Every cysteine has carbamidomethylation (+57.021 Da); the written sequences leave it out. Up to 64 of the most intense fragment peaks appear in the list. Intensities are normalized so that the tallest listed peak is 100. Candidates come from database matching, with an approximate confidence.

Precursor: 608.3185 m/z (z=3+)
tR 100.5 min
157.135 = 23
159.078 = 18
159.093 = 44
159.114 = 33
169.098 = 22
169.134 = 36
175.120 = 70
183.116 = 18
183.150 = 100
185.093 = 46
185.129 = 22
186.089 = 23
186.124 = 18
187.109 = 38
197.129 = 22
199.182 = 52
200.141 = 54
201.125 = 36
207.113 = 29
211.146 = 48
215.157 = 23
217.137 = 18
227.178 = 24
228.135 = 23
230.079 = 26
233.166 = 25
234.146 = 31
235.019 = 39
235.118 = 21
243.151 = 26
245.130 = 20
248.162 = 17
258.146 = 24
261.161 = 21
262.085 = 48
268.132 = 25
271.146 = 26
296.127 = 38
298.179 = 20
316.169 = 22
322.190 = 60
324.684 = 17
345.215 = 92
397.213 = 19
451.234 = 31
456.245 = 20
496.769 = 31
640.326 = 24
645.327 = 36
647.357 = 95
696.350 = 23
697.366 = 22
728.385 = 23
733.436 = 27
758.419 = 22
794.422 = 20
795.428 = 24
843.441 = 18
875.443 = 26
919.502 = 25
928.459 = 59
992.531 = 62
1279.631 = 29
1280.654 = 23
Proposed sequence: VSFPLSAEPHITFYSK
Confidence: 99%
Modified residues: none
Monoisotopic mass: 1821.9301 Da
Precursor mass error: +1.9 ppm
Backbone bonds with an ion: 8 of 15
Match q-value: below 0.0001
Protein: Uncharacterized protein (A0A8R2LUP5)
Order taken from the database: V1-S2, F3-L5, S6-E8, P9-H10, S15-K16
Assigned peaks: 234.146 [y2+], 397.213 [y3+], 645.327 [y5+], 758.419 [y6+], 992.531 [y8+], 496.769 [y8++], 1279.631 [y11+], 187.109 [b2+], 640.326 [b12++], 169.098 [b2-H2O+], 316.169 [b3-H2O+], 159.114 [a2+]

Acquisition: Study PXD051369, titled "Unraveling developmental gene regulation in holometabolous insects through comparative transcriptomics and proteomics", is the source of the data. Sample from Bombyx mori. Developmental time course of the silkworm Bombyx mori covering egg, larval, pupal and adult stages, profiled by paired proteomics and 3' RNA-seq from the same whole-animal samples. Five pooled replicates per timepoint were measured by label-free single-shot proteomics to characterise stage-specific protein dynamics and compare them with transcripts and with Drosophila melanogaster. Recorded for this sample: material: whole animal; time: egg, freshly laid (white); stage: egg. Proteins were cut into peptides with trypsin. For these measurements the instrument was Orbitrap Exploris 480 and fragmentation was done by HCD.